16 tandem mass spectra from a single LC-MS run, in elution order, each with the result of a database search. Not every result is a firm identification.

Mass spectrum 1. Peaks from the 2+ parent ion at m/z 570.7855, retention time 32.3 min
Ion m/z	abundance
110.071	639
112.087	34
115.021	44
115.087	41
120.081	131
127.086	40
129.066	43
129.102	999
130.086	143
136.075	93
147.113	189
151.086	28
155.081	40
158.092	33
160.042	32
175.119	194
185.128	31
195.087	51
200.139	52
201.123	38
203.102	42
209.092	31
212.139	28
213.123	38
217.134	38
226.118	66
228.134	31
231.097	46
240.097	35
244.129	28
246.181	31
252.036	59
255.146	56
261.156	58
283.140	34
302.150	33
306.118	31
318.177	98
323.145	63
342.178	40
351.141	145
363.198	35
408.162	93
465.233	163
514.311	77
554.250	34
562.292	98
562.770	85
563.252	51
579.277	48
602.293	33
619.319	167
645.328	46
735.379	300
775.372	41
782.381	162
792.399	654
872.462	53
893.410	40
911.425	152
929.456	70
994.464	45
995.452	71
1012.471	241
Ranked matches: {"KTEYGPFGNK": 0.99}
Molecular formula: C52H77N13O16
Error: -4.1 ppm
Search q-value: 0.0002
Order not shown by the fragments: P6-F7
Labelled peaks:
- immonium F, 120.081
- y1-H2O, 129.102
- y1-NH3, 130.086
- immonium Y, 136.075
- y1, 147.113
- b2-H2O, 212.139
- b2-NH3, 213.123
- y2-NH3, 244.129
- y2, 261.156
- internal GPF, 302.150
- y3, 318.177
- y5, 562.292
- b5, 579.277
- y6-NH3, 602.293
- y6, 619.319
- y7, 782.381
- y8-H2O, 893.410
- y8, 911.425
- b9, 994.464
- y9-NH3, 995.452
- y9, 1012.471

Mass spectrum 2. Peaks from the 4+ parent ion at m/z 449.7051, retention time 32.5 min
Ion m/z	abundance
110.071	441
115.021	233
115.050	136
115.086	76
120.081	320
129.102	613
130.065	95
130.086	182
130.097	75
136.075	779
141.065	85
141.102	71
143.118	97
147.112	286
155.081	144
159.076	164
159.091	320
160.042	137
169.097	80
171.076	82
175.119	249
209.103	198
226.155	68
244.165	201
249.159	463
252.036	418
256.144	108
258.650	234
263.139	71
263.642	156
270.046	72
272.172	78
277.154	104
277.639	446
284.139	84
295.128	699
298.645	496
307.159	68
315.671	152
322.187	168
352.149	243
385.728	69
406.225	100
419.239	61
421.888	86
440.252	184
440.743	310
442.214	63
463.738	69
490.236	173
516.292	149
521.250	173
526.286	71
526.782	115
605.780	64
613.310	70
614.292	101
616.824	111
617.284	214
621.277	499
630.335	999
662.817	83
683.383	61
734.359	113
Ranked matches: {"GGN[Deamidated]AGNPWDDGAHDGVKK": 0.50, "GGNAGN[Deamidated]PWDDGAHDGVKK": 0.40}
Labelled peaks (top candidate):
- immonium H, 110.071
- b2, 115.050
- y1-H2O, 129.102
- y1-NH3, 130.086
- y1, 147.112
- immonium W, 159.091
- y8++, 406.225
- y12+++, 442.214
- y9++, 463.738
- y10++, 521.250
- y11-NH3++, 605.780
- y11++, 614.292
- y12++, 662.817
- y6, 683.383

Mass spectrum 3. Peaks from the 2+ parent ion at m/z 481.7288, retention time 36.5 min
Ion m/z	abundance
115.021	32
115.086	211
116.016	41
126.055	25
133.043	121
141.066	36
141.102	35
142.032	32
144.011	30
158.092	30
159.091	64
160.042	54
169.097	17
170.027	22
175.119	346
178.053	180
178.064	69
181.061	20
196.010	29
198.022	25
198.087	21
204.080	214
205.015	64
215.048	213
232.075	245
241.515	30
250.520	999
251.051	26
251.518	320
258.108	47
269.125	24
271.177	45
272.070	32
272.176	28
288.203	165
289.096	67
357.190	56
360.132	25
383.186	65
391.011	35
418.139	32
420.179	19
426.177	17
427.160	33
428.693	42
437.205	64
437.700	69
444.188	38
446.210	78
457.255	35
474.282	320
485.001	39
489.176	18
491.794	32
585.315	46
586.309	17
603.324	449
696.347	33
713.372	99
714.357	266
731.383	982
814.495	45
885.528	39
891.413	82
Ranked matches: {"AC[Carbamidomethyl]QQ[Deamidated]WIR": 0.99}
Molecular formula: C41H63N13O12S
Error: -1.0 ppm
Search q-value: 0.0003
Order not shown by the fragments: none
Labelled peaks:
- immonium C(cam), 133.043
- y1-NH3, 158.092
- immonium W, 159.091
- y1, 175.119
- a2, 204.080
- b2, 232.075
- internal QQ[Deamidated], 258.108
- y2-NH3, 271.177
- y2, 288.203
- internal C[Carbamidomethyl]Q, 289.096
- b3, 360.132
- internal C[Carbamidomethyl]QQ[Deamidated], 418.139
- y6-NH3++, 437.700
- internal QQ[Deamidated]W, 444.188
- y6++, 446.210
- y3-NH3, 457.255
- y3, 474.282
- b4, 489.176
- y4-H2O, 585.315
- y4, 603.324
- y5-NH3, 714.357
- y5, 731.383
- y6, 891.413

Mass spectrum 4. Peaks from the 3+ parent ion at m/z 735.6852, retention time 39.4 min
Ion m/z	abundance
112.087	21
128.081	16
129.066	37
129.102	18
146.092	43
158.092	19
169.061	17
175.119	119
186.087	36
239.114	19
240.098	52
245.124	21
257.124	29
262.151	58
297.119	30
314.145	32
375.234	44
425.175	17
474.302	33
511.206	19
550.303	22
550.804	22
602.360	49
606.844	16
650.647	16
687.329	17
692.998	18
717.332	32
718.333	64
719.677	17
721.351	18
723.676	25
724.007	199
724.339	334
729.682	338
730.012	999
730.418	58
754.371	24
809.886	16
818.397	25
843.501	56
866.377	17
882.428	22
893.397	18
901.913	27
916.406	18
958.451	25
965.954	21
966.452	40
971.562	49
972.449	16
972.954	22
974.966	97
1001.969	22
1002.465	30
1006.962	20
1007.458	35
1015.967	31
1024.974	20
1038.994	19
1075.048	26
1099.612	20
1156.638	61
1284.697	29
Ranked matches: {"GGAAGSEPGETNAYAPETGLISR": 0.85}
Molecular formula: C92H145N27O36
Error: -0.4 ppm
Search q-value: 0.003
Organism: Gossypium hirsutum
Order not shown by the fragments: G1-A3, S6-L20
Labelled peaks:
- immonium R-NH3, 112.087
- internal GA, 129.066
- a3, 158.092
- y1, 175.119
- b3, 186.087
- b4-H2O, 239.114
- y2-NH3, 245.124
- b4, 257.124
- y2, 262.151
- b5, 314.145
- y3, 375.234
- precursor-H2O+++, 729.682
- precursor-NH3+++, 730.012
- y19-H2O++, 965.954
- y19-NH3++, 966.452
- y19++, 974.966
- y20-NH3++, 1001.969
- y20-NH3++ isotope, 1002.465

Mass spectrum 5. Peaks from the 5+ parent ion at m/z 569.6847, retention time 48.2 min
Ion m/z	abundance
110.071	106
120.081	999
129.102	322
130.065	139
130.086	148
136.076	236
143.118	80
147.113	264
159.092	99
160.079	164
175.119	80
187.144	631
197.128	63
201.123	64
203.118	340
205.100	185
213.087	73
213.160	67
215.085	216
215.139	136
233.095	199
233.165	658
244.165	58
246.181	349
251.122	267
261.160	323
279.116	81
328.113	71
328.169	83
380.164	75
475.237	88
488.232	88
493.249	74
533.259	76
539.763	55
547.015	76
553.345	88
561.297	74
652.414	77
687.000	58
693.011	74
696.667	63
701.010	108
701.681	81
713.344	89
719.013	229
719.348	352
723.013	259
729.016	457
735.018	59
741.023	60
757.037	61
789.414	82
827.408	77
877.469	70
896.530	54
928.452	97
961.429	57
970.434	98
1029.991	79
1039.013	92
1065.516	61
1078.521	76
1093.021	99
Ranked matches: unidentified

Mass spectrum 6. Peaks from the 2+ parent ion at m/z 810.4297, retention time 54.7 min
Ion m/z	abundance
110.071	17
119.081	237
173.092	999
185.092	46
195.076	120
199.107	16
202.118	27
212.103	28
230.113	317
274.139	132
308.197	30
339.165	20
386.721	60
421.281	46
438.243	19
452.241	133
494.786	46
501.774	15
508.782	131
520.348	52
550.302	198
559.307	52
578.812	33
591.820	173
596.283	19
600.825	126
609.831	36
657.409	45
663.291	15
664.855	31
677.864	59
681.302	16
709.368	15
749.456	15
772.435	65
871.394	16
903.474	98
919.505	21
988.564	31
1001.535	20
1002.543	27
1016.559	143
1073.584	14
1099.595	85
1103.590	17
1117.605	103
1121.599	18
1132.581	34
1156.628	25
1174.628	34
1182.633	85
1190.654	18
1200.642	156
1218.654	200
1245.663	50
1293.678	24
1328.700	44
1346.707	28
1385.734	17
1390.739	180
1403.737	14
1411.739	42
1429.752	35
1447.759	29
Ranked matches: {"TQPPLIVHDMLTTPG": 0.99}
Molecular formula: C72H118N18O22S
Error: +3.7 ppm
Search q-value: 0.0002
Order not shown by the fragments: T1-Q2, P4-V7, H8-D9, P14-G15
Labelled peaks:
- immonium H, 110.071
- y2, 173.092
- internal TP, 199.107
- a2, 202.118
- b2-H2O, 212.103
- b2, 230.113
- y3, 274.139
- internal PPL, 308.197
- internal PPLI, 421.281
- internal PPLIV, 520.348
- internal PPLIVH, 657.409
- b12-H2O++, 664.855
- b7, 749.456
- y8, 871.394
- b9, 1001.535
- b10, 1132.581
- b11, 1245.663
- y12, 1293.678
- b12-H2O, 1328.700
- b12, 1346.707
- y13, 1390.739
- b13-H2O, 1429.752
- b13, 1447.759

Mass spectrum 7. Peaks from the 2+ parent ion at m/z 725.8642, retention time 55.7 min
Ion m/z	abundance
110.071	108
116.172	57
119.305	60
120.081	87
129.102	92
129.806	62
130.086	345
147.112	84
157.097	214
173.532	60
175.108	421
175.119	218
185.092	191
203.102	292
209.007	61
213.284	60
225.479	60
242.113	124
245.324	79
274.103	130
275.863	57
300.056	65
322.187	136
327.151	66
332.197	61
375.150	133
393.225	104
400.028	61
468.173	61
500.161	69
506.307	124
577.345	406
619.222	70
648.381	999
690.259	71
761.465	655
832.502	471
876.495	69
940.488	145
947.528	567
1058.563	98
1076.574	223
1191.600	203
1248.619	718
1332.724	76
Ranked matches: {"TTGN[Deamidated]EDAIAALAFR": 0.99}
Molecular formula: C62H99N17O23
Error: +2.7 ppm
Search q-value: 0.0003
Order not shown by the fragments: none
Labelled peaks:
- immonium F, 120.081
- a2, 175.108
- y1, 175.119
- b2-H2O, 185.092
- b2, 203.102
- b3-H2O, 242.113
- internal TGN[Deamidated], 274.103
- y2, 322.187
- internal LAF, 332.197
- b4, 375.150
- y3, 393.225
- y4, 506.307
- y5, 577.345
- b6, 619.222
- y6, 648.381
- b7, 690.259
- y7, 761.465
- y8, 832.502
- y9, 947.528
- y10-H2O, 1058.563
- y10, 1076.574
- y11, 1191.600
- y12, 1248.619

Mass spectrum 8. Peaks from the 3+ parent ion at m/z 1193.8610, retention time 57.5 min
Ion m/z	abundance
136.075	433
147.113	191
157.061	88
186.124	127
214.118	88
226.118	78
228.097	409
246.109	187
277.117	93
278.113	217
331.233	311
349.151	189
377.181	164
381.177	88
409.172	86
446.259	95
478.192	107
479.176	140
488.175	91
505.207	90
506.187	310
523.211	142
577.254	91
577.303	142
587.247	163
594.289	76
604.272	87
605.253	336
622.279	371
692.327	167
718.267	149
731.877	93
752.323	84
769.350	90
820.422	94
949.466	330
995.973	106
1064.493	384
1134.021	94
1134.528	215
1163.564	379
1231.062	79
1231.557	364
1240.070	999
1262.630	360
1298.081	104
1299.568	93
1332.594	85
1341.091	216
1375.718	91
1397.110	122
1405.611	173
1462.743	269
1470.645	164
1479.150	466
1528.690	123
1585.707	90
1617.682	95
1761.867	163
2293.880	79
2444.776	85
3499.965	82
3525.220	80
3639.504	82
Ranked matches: {"SSAYNVFESDPDFENDNGQSIVVDEKDMDALK as its M+1 isotope": 0.99}
Molecular formula: C152H228N38O60S
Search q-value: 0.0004
Order not shown by the fragments: S1-A3, S9-D10, P11-D12, F13-E14, N15-D16, N17-Q19, A30-L31
Labelled peaks:
- immonium Y, 136.075
- y1, 147.113
- b2-H2O, 157.061
- internal NV-CO, 186.124
- internal NV, 214.118
- b3-H2O, 228.097
- b3, 246.109
- internal FE, 277.117
- internal YN, 278.113
- y3, 331.233
- internal AYN, 349.151
- internal YNV, 377.181
- a4, 381.177
- b4, 409.172
- y4, 446.259
- internal FESD, 479.176
- b5-H2O, 505.207
- b5-NH3, 506.187
- b5, 523.211
- y5, 577.303
- a6, 594.289
- b6-H2O, 604.272
- b6-NH3, 605.253
- b6, 622.279
- y6, 692.327
- internal PDFEND, 718.267
- y13++, 731.877
- b7-NH3, 752.323
- b7, 769.350
- y7, 820.422
- y8, 949.466
- y18++, 995.973
- y9, 1064.493
- y20++, 1134.021
- y20++ isotope, 1134.528
- y10, 1163.564
- y22-H2O++, 1231.062
- y22-NH3++, 1231.557
- y22++, 1240.070
- y11, 1262.630
- y24-NH3++, 1332.594
- y24++, 1341.091
- y12, 1375.718
- y25-NH3++, 1397.110
- y25++, 1405.611
- y13, 1462.743
- y26-NH3++, 1470.645
- y26++, 1479.150
- y27++, 1528.690
- y28++, 1585.707
- y16, 1761.867

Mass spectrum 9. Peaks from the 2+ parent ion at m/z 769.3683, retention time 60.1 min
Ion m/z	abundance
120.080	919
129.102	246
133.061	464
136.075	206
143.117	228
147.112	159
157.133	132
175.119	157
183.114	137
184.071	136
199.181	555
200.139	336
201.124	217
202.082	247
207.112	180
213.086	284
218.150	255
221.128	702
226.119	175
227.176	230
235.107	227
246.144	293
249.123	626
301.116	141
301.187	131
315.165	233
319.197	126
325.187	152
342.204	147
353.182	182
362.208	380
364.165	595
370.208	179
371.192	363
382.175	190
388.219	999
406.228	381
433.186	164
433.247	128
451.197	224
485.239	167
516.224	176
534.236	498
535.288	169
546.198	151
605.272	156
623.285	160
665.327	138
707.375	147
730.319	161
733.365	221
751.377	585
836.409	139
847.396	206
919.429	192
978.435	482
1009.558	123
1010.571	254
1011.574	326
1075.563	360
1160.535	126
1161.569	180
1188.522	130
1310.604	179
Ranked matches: {"TFLAGQDNMLSNIN": 0.99}
Molecular formula: C65H104N18O23S
Error: -1.4 ppm
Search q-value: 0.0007
Order not shown by the fragments: T1-F2, G5-N8, L10-N12
Labelled peaks:
- immonium F, 120.080
- y1, 133.061
- a2, 221.128
- y2, 246.144
- b2, 249.123
- internal GQD, 301.116
- internal LSN, 315.165
- b3, 362.208
- internal LAGQ, 370.208
- b4, 433.247
- b8, 847.396
- b9, 978.435
- b11-H2O, 1160.535

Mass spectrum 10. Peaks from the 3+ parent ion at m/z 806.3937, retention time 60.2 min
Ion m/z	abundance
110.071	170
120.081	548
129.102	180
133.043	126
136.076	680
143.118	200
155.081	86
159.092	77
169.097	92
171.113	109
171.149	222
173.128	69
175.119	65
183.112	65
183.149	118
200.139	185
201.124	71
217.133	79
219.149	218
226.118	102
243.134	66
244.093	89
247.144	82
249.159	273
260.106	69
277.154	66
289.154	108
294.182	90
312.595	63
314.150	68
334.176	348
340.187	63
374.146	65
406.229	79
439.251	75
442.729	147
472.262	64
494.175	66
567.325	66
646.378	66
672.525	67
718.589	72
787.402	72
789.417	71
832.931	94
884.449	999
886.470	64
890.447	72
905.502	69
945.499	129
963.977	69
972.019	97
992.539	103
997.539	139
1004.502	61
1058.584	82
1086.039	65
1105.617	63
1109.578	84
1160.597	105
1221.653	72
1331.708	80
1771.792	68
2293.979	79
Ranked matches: {"VFDQFDSN[Deamidated]GDGKISVGELGGVFK as its M+1 isotope": 0.90}
Molecular formula: C108H162N26O37
Organism: Brassica napus
Order not shown by the fragments: V1-F2, D3-Q4, N8-K12, V15-V21, F22-K23
Labelled peaks:
- immonium F, 120.081
- y1-H2O, 129.102
- a2, 219.149
- b2, 247.144
- y2-NH3, 277.154
- y2, 294.182
- a3, 334.176
- y16++, 789.417
- y17++, 832.931
- y18++, 890.447
- y9, 905.502
- y19++, 963.977
- y10, 992.539
- y11, 1105.617

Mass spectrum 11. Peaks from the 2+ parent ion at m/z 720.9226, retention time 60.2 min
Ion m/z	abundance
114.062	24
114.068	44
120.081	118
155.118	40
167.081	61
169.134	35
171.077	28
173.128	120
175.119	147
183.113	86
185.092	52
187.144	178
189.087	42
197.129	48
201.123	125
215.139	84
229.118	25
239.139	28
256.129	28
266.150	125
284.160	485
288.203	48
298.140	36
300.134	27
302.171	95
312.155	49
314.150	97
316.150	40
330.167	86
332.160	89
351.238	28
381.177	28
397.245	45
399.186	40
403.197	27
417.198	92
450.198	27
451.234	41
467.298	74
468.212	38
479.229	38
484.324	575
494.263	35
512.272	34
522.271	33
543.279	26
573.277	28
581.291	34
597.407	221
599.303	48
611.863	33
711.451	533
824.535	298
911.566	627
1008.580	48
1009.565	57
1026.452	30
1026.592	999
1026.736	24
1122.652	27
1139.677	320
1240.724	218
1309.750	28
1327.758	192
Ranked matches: {"ISTLN[Deamidated]SLNLPVLR": 0.99}
Molecular formula: C64H113N17O20
Error: -2.9 ppm
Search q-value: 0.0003
Order not shown by the fragments: P10-V11
Labelled peaks:
- internal PV-CO, 169.134
- internal ST-H2O, 171.077
- a2, 173.128
- y1, 175.119
- b2-H2O, 183.113
- internal TL-CO, 187.144
- internal ST, 189.087
- internal PV, 197.129
- b2, 201.123
- internal TL, 215.139
- internal LN[Deamidated], 229.118
- b3-H2O, 284.160
- y2, 288.203
- internal LN[Deamidated]S-H2O, 298.140
- b3, 302.171
- internal TLN[Deamidated]-H2O, 312.155
- internal LN[Deamidated]S, 316.150
- internal TLN[Deamidated], 330.167
- b4-H2O, 397.245
- internal STLN[Deamidated], 417.198
- y4-NH3, 467.298
- y4, 484.324
- b5-H2O, 512.272
- y5, 597.407
- b6-H2O, 599.303
- y11-H2O++, 611.863
- y6, 711.451
- y7, 824.535
- y8, 911.566
- y9-H2O, 1008.580
- y9-NH3, 1009.565
- y9, 1026.592
- y10-NH3, 1122.652
- y10, 1139.677
- y11, 1240.724
- y12-H2O, 1309.750
- y12, 1327.758

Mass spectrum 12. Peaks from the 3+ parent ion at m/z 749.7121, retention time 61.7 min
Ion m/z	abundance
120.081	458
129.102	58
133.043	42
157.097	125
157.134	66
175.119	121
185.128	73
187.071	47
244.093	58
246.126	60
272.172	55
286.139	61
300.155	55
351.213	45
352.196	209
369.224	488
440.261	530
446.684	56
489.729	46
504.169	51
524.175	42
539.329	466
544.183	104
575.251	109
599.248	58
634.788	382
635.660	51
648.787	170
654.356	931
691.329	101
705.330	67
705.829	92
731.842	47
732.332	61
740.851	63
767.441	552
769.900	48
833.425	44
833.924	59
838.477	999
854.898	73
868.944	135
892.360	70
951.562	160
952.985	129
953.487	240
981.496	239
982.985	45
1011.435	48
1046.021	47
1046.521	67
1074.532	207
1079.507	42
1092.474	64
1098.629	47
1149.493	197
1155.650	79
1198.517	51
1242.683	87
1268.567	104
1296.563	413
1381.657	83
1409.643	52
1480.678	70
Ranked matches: no reliable match

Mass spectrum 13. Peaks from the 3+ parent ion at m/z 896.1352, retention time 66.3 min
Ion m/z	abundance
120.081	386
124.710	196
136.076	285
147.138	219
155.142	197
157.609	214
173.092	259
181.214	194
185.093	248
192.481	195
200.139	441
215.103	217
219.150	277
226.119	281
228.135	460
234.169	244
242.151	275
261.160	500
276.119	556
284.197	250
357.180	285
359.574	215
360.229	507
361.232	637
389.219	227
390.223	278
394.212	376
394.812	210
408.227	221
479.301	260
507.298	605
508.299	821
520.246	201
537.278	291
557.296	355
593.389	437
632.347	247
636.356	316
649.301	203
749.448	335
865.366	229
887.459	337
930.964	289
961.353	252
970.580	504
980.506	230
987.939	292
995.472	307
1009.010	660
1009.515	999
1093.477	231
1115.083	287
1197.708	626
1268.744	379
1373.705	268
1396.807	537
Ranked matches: no peptide assigned

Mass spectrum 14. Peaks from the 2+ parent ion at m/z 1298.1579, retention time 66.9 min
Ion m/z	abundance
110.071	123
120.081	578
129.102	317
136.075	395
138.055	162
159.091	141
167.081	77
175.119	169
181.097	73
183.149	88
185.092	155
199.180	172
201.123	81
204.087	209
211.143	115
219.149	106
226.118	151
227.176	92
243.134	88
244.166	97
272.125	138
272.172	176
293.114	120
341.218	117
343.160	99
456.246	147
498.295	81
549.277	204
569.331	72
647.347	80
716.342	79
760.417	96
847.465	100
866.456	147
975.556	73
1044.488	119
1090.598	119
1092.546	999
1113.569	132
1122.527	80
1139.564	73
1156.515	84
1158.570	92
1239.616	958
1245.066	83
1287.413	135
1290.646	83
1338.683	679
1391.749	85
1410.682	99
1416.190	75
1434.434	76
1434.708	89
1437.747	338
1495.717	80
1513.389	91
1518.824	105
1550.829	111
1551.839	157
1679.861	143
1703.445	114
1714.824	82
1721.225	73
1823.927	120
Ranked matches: {"LIAEAASN[Deamidated]GSELVVFPEGFIGGYPR as its M+1 isotope": 0.90}
Molecular formula: C119H180N28O37
Order not shown by the fragments: A3-A5, S7-N8, G9-S10, P16-E17, G18-I20, G21-Y23
Labelled peaks:
- immonium F, 120.081
- immonium Y, 136.075
- y1, 175.119
- a2, 199.180
- b2, 227.176
- internal EL, 243.134
- internal AEA, 272.125
- y2, 272.172
- internal AEAA, 343.160
- b5, 498.295
- y5, 549.277
- b6, 569.331
- y8, 866.456
- b11, 1044.488
- y10, 1092.546
- b12-H2O, 1139.564
- y11, 1239.616
- y12, 1338.683
- y13, 1437.747
- y14, 1550.829
- y14 isotope, 1551.839
- y15, 1679.861
- y17, 1823.927

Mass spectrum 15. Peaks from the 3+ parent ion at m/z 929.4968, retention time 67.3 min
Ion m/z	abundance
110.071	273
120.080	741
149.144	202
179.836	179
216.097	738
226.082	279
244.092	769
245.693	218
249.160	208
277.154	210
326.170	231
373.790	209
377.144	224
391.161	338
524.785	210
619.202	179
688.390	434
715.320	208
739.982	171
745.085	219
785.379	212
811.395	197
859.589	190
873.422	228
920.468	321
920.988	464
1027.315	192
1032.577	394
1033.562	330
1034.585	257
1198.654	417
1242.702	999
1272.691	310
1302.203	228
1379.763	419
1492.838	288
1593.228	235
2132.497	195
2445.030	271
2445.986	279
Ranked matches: {"NEFNDVYLVTVLHPIPLDAFTLQK": 0.90}
Molecular formula: C131H200N30O37
Error: -0.2 ppm
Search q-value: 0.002
Order not shown by the fragments: N1-E2, N4-V6, Y7-V11, P14-I15, P16-K24
Labelled peaks:
- immonium H, 110.071
- immonium F, 120.080
- a2, 216.097
- b2-H2O, 226.082
- b2, 244.092
- internal YL-CO, 249.160
- internal YL, 277.154
- internal PLD, 326.170
- internal FND, 377.144
- b3, 391.161
- y9, 1032.577
- y18++, 1034.585
- y21++, 1198.654
- y11, 1242.702
- y12, 1379.763
- y13, 1492.838

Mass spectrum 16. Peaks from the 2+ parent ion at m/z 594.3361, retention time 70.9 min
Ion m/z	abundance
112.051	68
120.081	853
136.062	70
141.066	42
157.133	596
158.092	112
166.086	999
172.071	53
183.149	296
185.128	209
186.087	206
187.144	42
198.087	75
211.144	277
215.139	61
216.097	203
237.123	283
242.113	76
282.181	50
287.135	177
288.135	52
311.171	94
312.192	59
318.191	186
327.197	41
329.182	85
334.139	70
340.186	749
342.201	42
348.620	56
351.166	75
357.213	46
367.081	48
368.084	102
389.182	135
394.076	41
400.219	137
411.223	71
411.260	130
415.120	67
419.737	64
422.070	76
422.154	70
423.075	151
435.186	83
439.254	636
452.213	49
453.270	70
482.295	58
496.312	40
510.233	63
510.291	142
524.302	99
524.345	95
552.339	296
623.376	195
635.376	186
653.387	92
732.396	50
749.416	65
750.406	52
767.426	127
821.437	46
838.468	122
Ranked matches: {"ALPLEVITNAF": 0.50, "ALPLEVLTNAF": 0.50}
I/L variants: identical fragment masses.
Labelled peaks (top candidate):
- immonium F, 120.081
- a2, 157.133
- y1, 166.086
- b2, 185.128
- y2, 237.123
- b3, 282.181
- internal TNA, 287.135
- internal ITN-H2O, 311.171
- internal ITN, 329.182
- y3-NH3, 334.139
- internal PLE, 340.186
- internal LEV, 342.201
- y3, 351.166
- internal ITNA, 400.219
- y4-NH3, 435.186
- internal PLEV, 439.254
- y4, 452.213
- internal LPLE, 453.270
- a5, 496.312
- b5, 524.302
- internal PLEVI, 552.339
- b6, 623.376
- internal PLEVIT, 653.387

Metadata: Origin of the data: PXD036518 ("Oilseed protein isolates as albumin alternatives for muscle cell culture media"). Sample details: organism: Brassica napus; material: rapeseed protein isolate; extract: alkaline extraction, acid precipitation, soluble at pH 7.2, ultrafiltration 3 kDa. Digestion enzyme: trypsin. Tandem mass spectra were obtained on Orbitrap Exploris 480 by means of HCD fragmentation.